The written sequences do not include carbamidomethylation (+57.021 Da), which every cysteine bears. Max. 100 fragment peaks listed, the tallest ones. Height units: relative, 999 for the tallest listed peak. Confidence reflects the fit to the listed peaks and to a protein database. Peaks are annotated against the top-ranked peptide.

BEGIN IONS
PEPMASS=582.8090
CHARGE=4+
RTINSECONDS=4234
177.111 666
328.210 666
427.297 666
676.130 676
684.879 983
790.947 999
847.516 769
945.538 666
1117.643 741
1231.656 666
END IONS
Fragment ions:
| m/z | ion |
|---|---|
| 790.95 | y14^2 |
| 945.54 | y8 |
| 1117.64 | y10 |
| 1231.66 | y11 |
Assignment: DMGMVTILVHNTASALRELEK
How sure: about even
Close rivals: none
Precursor neutral mass: 2327.207 Da

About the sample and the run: Material from Mus musculus was analysed. Sample conditions: material: liver. Proteins were digested with trypsin. What were the spectra measured on? TripleTOF 5600.